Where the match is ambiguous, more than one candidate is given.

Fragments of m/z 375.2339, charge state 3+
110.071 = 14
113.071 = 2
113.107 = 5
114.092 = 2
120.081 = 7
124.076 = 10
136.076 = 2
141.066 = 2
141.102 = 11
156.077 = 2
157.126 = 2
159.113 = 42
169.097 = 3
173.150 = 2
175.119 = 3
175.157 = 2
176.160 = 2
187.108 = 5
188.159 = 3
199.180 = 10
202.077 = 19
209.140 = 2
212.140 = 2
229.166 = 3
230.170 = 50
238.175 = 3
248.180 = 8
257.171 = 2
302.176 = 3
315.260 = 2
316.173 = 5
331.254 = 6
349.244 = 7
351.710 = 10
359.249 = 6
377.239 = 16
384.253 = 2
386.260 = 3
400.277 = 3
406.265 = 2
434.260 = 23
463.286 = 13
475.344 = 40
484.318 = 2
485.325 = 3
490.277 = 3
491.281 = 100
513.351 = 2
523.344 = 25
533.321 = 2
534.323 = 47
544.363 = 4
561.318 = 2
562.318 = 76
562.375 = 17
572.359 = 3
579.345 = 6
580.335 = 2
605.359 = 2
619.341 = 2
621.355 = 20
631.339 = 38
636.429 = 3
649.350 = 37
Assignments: 491.281 (b3), 562.318 (b4), 230.170 (intact tag), 534.323 (a4), 159.113 (internal-SV-CO), 475.344 (y2), 631.339 (b5-H2O), 649.350 (b5), 434.260 (b2), 621.355 (a5), 562.375 (y3), 377.239 (b1), 463.286 (a3), 120.081 (imm. F), 349.244 (a1), 359.249 (y1-NH3), 187.108 (internal-SV), 544.363 (y3-H2O), 238.175 (y2++), 169.097 (internal-SV-H2O), 406.265 (a2)
Match: (tmt)-FGGASVK(tmt)
Estimated confidence: 90%
Chemical formula: C46[13C]8H88N10[15N]2O13; Precursor error: -0.4 ppm; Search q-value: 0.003; Precursor neutral mass: 1122.680 Da; Stretches of unproven order: V6-K7

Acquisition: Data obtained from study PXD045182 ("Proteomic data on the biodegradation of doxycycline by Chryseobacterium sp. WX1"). Species of origin: Chryseobacterium sp. P567. Experimental condition: strain: WX1; material: cells; time: 24 h; medium: doxycycline degradation medium. The protein sample was treated with trypsin for digestion. Which instrument and fragmentation? Orbitrap Exploris 480 and HCD.